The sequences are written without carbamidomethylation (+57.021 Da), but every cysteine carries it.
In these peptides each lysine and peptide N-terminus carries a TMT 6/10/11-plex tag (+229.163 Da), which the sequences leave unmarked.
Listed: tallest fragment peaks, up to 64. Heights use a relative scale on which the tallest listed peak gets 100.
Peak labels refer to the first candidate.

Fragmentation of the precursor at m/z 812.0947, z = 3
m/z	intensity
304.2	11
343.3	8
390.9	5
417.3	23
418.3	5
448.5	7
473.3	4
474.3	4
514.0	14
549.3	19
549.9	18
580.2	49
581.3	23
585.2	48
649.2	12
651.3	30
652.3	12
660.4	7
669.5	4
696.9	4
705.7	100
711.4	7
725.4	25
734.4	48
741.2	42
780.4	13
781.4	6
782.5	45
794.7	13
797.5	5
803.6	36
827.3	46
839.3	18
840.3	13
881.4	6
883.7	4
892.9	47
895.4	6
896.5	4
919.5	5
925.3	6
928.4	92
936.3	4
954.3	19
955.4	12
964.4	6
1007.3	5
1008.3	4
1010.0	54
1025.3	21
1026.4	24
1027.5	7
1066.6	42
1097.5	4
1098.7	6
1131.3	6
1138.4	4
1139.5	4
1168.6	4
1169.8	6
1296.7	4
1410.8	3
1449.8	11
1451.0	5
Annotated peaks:
| m/z | ion |
|---|---|
| 304.2 | y2 +ER |
| 417.3 | y3 +I |
| 580.2 | y4 +Y |
| 651.3 | y5 +A |
| 839.3 | y7 +GM |
| 954.3 | y8 +D |
| 1025.3 | y9 +A |
| 1138.4 | y10 +I |
| 669.5 | y12 2+ +AQ |
| 343.3 | b1 +L |
| 780.4 | b5 |
| 895.4 | b6 +D |
| 1026.4 | b7 +M |
| 1097.5 | b8 +A |
| 549.3 | b8 2+ |
| 1168.6 | b9 +A |
| 1296.7 | b10 +Q |
| 649.2 | b10 2+ |
| 705.7 | b11 2+ +I |
| 741.2 | b12 2+ +A |
| 827.3 | b14 2+ +DG |
| 892.9 | b15 2+ +M |
| 928.4 | b16 2+ +A |
| 1010.0 | b17 2+ +Y |
| 936.3 | y8-H2O |
| 1007.3 | y9-H2O |
| 660.4 | y12-H2O 2+ |
| 418.3 | y3 13C |
| 581.3 | y4 13C |
| 652.3 | y5 13C |
| 781.4 | b5 13C |
| 896.5 | b6 13C |
| 955.4 | y8 13C |
| 1027.5 | b7 13C |
Assignment: LPQLVDMAAQIADGMAYIER
P(correct): 99%
PTMs: only the fixed ones | Precursor error: +1.0 ppm | Bond coverage: 15 of 19 | Taxon: Homo sapiens | Residues the ladder does not order: P2-V5, E19-R20

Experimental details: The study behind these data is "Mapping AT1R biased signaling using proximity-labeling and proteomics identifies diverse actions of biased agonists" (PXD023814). Origin (species): Homo sapiens. Experimental condition: material: cells (streptavidin-enriched proximity-labeled proteins); genotype: doxycycline-inducible AT1R-APEX overexpression; extract: biotin-streptavidin enrichment; method: TMT multiplexed labeling, Orbitrap. Peptides were generated by digestion with trypsin. The method of fragmentation was CID. MS2 resolution: low (0.5 m/z tolerance).